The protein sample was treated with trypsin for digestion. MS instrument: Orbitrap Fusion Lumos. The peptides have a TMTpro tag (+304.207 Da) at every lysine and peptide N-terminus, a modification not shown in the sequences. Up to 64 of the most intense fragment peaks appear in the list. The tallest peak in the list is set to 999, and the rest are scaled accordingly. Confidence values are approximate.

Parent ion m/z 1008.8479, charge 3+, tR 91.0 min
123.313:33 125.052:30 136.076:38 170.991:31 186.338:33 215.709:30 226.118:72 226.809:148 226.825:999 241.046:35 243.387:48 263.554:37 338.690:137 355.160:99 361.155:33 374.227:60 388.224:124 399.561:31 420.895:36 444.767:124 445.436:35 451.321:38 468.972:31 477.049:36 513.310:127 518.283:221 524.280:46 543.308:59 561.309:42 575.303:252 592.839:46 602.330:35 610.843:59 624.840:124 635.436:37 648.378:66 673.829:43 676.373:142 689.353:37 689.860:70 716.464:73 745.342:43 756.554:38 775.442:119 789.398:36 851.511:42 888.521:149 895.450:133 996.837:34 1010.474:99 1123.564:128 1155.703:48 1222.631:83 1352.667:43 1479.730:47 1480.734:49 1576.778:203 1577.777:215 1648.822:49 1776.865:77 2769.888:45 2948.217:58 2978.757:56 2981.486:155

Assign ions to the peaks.
- 524.280: y4
- 895.450: y7
- 1010.474: y8
- 1123.564: y9
- 1222.631: y10
- 1479.730: y12
- 1576.778: y13
- 1776.865: y15
- 513.310: b2
- 676.373: b3
- 338.690: b3++
- 775.442: b4
- 388.224: b4++
- 888.521: b5
- 444.767: b5++
- 518.283: b6++
- 575.303: b7++
- 624.840: b8++
- 648.378: a3
- 226.118: internal PQ
- 355.160: internal PQE
- 361.155: internal M(ox)NV
- 136.076: immonium Y
- 1480.734: y12 isotope
- 1577.777: y13 isotope

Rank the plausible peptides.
{"AHYVLM(ox)NVEAPQEVIDELETTFR": "99%"}